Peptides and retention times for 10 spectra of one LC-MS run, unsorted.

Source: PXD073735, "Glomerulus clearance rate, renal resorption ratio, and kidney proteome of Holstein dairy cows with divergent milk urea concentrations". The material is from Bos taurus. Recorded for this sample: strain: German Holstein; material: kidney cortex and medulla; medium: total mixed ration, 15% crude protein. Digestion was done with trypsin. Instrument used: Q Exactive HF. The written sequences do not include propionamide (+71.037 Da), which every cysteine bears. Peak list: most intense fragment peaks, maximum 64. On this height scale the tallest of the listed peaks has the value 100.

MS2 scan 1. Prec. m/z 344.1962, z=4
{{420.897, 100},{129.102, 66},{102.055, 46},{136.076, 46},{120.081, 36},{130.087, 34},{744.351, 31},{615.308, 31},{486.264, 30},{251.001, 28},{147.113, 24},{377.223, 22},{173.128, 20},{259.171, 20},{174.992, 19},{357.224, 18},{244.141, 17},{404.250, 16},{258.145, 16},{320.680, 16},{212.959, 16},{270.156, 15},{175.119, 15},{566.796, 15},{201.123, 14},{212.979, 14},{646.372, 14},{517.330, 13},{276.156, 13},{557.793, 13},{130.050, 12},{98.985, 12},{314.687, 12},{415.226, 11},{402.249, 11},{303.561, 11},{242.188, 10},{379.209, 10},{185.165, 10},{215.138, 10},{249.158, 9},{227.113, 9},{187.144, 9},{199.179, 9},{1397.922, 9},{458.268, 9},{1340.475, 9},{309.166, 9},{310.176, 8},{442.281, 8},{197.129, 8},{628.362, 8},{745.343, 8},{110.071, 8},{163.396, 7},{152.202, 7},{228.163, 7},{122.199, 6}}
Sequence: LSRLEEELKEK
Est. probability: 99%
Runners-up: -
Peak annotations: y(10)^3+ 420.897; y(1)-H2O 129.102; imm E 102.055; y(1)-NH3 130.087; int. SRLE 486.264; y(1) 147.113; a(2) 173.128; y(4)^2+ 259.171; b(3) 357.224; y(3) 404.250; y(2)-H2O 258.145; b(2) 201.123; y(5) 646.372; y(4) 517.330; y(2) 276.156; y(5)-H2O^2+ 314.687; y(6)-H2O^2+ 379.209; y(5)-H2O 628.362
RT: 26.4 min

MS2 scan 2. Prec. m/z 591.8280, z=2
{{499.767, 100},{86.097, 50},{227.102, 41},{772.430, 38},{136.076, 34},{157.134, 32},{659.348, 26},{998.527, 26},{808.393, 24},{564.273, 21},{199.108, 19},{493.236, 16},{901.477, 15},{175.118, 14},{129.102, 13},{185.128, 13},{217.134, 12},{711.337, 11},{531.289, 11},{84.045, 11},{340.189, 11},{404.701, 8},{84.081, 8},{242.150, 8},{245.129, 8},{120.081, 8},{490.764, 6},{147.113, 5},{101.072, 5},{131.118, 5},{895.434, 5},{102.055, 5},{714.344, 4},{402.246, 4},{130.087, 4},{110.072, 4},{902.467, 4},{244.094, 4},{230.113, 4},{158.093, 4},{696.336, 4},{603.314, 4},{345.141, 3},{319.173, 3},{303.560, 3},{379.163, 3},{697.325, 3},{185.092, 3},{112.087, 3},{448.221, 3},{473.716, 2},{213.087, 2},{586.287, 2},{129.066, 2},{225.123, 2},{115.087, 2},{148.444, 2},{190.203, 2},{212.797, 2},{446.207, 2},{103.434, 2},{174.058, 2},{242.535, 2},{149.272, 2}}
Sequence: ALPELQEQVR
Est. probability: 99%
Runners-up: -
Peak annotations: y(8)^2+ 499.767; imm L/I 86.097; int. PE 227.102; y(6) 772.430; a(2) 157.134; y(5) 659.348; y(8) 998.527; int. PE-CO 199.108; y(7) 901.477; y(1) 175.118; b(2) 185.128; y(4) 531.289; imm E-H2O 84.045; int. LPE 340.189; int. LQ 242.150; y(8)-H2O^2+ 490.764; imm Q 101.072; imm E 102.055; y(3) 402.246; y(1)-NH3 158.093; imm R-NH3 112.087
RT: 40.0 min

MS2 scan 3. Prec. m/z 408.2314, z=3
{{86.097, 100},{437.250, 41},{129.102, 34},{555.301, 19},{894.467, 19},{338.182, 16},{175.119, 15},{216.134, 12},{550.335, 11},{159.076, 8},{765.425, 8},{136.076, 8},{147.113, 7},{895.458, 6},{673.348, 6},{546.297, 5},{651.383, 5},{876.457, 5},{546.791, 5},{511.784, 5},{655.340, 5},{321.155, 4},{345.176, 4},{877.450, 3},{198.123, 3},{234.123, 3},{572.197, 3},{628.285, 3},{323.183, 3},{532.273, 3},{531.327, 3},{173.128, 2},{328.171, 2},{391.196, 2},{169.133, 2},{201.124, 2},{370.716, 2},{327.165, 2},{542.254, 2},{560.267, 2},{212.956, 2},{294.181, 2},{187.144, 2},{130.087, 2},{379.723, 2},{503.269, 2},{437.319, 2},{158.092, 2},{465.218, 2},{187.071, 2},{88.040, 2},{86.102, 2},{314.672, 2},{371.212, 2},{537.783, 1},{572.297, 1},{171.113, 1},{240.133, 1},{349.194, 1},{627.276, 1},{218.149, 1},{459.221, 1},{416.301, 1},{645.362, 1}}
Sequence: ISKENTLVYR
Est. probability: 99%
Runners-up: -
Peak annotations: imm L/I 86.097; y(3) 437.250; y(9)^2+ 555.301; y(7) 894.467; y(2) 338.182; y(1) 175.119; int. SK 216.134; y(4) 550.335; y(6) 765.425; imm Y 136.076; b(6) 673.348; y(9)-H2O^2+ 546.297; y(5) 651.383; y(7)-H2O 876.457; y(9)-NH3^2+ 546.791; y(8)^2+ 511.784; b(6)-H2O 655.340; y(2)-NH3 321.155; int. SKE 345.176; int. SK-H2O 198.123; a(2) 173.128; b(6)-H2O^2+ 328.171; b(2) 201.124; int. SKE-H2O 327.165; y(8)-NH3^2+ 503.269; y(1)-NH3 158.092; int. SKEN 459.221
RT: 21.7 min

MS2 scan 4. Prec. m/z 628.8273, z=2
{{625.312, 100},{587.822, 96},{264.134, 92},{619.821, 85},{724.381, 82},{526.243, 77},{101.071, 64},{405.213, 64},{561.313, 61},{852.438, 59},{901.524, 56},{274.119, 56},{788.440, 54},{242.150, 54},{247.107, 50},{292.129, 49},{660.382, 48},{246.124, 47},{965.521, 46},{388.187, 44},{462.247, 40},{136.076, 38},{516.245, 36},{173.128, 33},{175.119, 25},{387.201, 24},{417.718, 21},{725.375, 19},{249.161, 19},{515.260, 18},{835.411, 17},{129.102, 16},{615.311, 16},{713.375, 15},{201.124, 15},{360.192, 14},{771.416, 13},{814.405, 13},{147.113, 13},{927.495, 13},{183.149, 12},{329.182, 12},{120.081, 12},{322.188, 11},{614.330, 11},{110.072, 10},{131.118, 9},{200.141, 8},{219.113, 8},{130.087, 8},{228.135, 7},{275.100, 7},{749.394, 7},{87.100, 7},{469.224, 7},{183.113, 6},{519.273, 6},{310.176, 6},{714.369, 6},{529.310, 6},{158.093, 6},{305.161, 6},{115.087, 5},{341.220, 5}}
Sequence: QYLQVVGM[+15.9949]FR
Est. probability: 99%
Runners-up: -
Peak annotations: y(5) 625.312; a(2) 264.134; precursor-H2O^2+ 619.821; y(6) 724.381; y(4) 526.243; a(1) 101.071; b(3) 405.213; y(5)-CH4SO 561.313; y(7) 852.438; y(8)-CH4SO 901.524; b(2)-H2O 274.119; y(7)-CH4SO 788.440; int. LQ 242.150; b(2) 292.129; y(6)-CH4SO 660.382; y(8) 965.521; b(3)-NH3 388.187; y(4)-CH4SO 462.247; imm Y 136.076; b(4)-NH3 516.245; y(1) 175.119; b(3)-H2O 387.201; b(4)-H2O 515.260; y(7)-NH3 835.411; b(5)-NH3 615.311; imm F 120.081; y(2) 322.188; b(5)-H2O 614.330; int. QV-CO 200.141; int. QV 228.135; b(2)-NH3 275.100; y(3) 469.224; y(1)-NH3 158.093; y(2)-NH3 305.161; int. LQV 341.220
RT: 50.6 min

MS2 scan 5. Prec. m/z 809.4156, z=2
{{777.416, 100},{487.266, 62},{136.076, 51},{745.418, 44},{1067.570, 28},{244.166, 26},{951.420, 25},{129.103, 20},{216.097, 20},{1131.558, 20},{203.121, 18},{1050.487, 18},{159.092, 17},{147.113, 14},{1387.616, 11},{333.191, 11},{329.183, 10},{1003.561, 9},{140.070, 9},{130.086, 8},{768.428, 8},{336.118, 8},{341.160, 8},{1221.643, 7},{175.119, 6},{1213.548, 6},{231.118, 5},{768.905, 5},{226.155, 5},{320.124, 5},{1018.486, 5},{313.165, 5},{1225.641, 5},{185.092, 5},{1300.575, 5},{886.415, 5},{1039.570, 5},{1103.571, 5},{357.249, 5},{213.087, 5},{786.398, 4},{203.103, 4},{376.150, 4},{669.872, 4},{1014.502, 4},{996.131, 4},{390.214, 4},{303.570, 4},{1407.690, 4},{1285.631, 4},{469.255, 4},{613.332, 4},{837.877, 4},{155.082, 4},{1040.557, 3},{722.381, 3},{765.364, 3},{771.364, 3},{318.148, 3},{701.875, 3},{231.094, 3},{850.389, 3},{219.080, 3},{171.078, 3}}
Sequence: TNLAM[+15.9949]M[+15.9949]RPALPGWK
Est. probability: 99%
Runners-up: -
Peak annotations: precursor-CH4SO^2+ 777.416; y(4) 487.266; b(10)-CH4SO 1067.570; y(1)-H2O 129.103; b(2) 216.097; b(10) 1131.558; imm W 159.092; y(1) 147.113; y(2) 333.191; b(3) 329.183; y(1)-NH3 130.086; y(7) 768.428; int. PGW 341.160; b(12)-CH4SO 1221.643; b(9) 1018.486; a(10) 1103.571; b(7)-CH4SO 786.398; y(12)-CH4SO^2+ 669.872; y(3) 390.214; b(12) 1285.631; y(4)-H2O 469.255; y(12)^2+ 701.875; b(7) 850.389
Likely interfering peptide: MVSSYVGENAEFER/2 at m/z 809.36, with y(1) 175.119; b(2) 231.118; b(3) 318.148; y(8) 951.420; y(9) 1050.487; y(10) 1213.548; y(11) 1300.575; y(12) 1387.616
RT: 42.2 min

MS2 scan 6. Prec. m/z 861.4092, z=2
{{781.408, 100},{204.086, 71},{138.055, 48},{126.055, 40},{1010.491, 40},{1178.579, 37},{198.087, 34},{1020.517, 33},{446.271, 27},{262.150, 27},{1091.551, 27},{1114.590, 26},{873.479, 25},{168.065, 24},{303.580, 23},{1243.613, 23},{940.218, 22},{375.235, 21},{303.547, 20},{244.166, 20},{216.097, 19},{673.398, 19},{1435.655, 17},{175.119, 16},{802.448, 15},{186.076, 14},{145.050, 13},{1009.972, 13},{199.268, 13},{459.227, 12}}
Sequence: GSAAGAESAM[+15.9949]AEQVALSR
Est. probability: 99%
Runners-up: -
Peak annotations: y(11) 1178.579; b(3)-H2O 198.087; y(9) 1020.517; y(4) 446.271; y(2) 262.150; y(10) 1091.551; y(11)-CH4SO 1114.590; y(8) 873.479; y(3) 375.235; b(3) 216.097; y(6) 673.398; y(1) 175.119; y(7) 802.448
RT: 33.0 min

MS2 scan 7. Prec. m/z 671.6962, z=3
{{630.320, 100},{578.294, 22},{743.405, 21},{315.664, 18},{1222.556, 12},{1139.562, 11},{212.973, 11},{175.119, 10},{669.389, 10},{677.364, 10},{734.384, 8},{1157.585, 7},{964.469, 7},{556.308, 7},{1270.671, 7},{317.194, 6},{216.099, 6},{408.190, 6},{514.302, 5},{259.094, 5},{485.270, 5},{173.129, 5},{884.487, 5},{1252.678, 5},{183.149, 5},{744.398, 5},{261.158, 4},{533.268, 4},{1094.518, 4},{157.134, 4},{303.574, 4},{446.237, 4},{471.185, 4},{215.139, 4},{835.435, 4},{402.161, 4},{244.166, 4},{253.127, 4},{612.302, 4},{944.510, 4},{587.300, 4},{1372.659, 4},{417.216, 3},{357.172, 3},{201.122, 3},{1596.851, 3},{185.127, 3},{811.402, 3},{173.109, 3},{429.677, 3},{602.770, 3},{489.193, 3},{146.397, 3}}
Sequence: KDQLALSQADSLLPSEAAR
Est. probability: 90%
Runners-up: -
Peak annotations: y(6) 630.320; y(7) 743.405; y(6)^2+ 315.664; b(11)-H2O 1139.562; y(1) 175.119; b(6) 669.389; b(11) 1157.585; b(5) 556.308; b(12) 1270.671; y(3) 317.194; int. SQ 216.099; b(4) 485.270; int. LS-CO 173.129; b(8) 884.487; y(5) 533.268; int. LA-CO 157.134; y(4) 446.237; int. SQAD 402.161; y(6)-H2O 612.302; int. LS 201.122; int. LA 185.127
Likely interfering peptide: FRSETITEEELVGLM[+15.9949]NK/3 at m/z 671.34, with y(2) 261.158; y(3) 408.190; y(5) 578.294; y(6) 677.364; b(6) 734.384; b(7) 835.435; b(8) 964.469; b(10) 1222.556
RT: 54.9 min

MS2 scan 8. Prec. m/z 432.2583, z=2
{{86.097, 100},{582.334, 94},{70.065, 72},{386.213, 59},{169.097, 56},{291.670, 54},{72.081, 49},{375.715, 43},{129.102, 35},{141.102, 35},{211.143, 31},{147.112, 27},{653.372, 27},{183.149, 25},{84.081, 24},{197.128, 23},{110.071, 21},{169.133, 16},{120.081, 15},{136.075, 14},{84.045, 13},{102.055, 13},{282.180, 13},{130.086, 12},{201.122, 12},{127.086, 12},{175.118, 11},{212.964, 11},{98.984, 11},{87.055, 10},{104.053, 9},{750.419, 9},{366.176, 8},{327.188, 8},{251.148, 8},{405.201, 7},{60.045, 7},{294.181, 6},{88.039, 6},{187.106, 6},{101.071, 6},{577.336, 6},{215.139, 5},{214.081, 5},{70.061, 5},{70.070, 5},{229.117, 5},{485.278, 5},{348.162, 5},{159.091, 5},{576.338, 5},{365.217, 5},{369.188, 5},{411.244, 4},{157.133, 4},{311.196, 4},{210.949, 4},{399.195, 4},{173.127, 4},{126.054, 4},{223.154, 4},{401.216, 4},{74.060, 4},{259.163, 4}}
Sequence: IPAPVPGGR
Est. probability: 99%
Runners-up: -
Peak annotations: imm L/I 86.097; y(6) 582.334; imm P 70.065; y(4) 386.213; int. PA 169.097; y(6)^2+ 291.670; imm V 72.081; y(8)^2+ 375.715; int. PA-CO 141.102; b(2) 211.143; y(7) 653.372; a(2) 183.149; int. PV 197.128; int. PV-CO 169.133; b(3) 282.180; y(1) 175.118; y(8) 750.419; y(7)^2+ 327.188; int. PVP 294.181; y(5) 485.278; int. PAPV 365.217; y(4)-NH3 369.188
RT: 27.4 min

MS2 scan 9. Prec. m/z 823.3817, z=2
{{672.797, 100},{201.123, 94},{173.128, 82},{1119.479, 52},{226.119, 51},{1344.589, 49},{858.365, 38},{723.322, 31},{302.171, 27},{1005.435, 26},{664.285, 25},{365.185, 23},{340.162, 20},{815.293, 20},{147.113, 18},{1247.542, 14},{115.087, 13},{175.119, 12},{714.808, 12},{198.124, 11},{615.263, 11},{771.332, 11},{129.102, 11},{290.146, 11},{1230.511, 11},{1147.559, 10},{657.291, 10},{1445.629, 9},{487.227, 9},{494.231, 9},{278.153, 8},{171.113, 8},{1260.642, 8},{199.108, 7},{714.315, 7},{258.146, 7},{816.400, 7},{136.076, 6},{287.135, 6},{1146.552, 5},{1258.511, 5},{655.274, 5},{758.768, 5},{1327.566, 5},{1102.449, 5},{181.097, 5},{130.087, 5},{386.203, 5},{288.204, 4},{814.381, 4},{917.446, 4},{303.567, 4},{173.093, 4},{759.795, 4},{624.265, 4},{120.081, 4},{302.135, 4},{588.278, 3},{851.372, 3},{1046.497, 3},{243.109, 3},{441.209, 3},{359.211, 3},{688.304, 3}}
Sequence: TVTPQNFSNYESMK
Est. probability: 99%
Runners-up: -
Peak annotations: y(11)^2+ 672.797; b(2) 201.123; a(2) 173.128; y(9) 1119.479; int. PQ 226.119; y(11) 1344.589; y(7) 858.365; y(12)^2+ 723.322; b(3) 302.171; y(8) 1005.435; y(11)-NH3^2+ 664.285; y(3) 365.185; int. PQN 340.162; y(1) 147.113; y(10) 1247.542; y(12)-NH3^2+ 714.808; int. PQ-CO 198.124; y(10)-H2O^2+ 615.263; y(6) 771.332; y(1)-H2O 129.102; y(10)-NH3 1230.511; y(5) 657.291; y(12) 1445.629; int. PQNF 487.227; y(4) 494.231; y(2) 278.153; int. TP-CO 171.113; int. TP 199.108; y(12)-H2O^2+ 714.315; imm Y 136.076; y(11)-NH3 1327.566; y(9)-NH3 1102.449; int. TP-H2O 181.097; y(1)-NH3 130.087; precursor-H2O^2+ 814.381; y(10)^2+ 624.265; imm F 120.081; int. QN 243.109; int. TPQN 441.209; int. PQNFSN 688.304
RT: 41.8 min

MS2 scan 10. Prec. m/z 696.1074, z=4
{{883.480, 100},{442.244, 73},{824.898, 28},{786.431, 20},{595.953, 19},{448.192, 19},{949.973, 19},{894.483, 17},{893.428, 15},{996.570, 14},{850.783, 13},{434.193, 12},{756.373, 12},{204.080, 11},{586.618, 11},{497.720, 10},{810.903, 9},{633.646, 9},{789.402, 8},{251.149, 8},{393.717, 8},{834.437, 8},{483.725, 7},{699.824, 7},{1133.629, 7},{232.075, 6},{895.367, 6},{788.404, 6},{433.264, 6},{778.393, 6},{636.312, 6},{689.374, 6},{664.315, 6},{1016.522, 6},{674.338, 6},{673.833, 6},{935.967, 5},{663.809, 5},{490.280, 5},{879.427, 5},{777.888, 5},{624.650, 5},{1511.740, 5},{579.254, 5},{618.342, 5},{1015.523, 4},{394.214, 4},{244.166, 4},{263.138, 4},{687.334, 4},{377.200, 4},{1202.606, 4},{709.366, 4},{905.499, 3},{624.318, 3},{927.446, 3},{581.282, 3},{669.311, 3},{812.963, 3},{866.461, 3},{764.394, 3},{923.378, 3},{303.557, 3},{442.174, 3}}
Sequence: GCGPEKDHVYLQLHHLPPAQLAMR
Est. probability: 99%
Runners-up: -
Peak annotations: y(8) 883.480; y(8)^2+ 442.244; b(14)^2+ 824.898; y(7) 786.431; b(15)^3+ 595.953; b(8)^2+ 448.192; b(16)^2+ 949.973; y(15)^2+ 894.483; b(15)^2+ 893.428; y(9) 996.570; y(22)^3+ 850.783; b(13)^2+ 756.373; a(2) 204.080; b(9)^2+ 497.720; b(16)^3+ 633.646; int. LH 251.149; y(7)^2+ 393.717; b(12)^2+ 699.824; y(10) 1133.629; b(2) 232.075; b(8) 895.367; y(6) 689.374; y(4) 490.280; b(13) 1511.740; b(10)^2+ 579.254; y(5) 618.342; int. VY 263.138; y(3) 377.200; y(14)^2+ 812.963; y(8)-NH3 866.461
RT: 44.8 min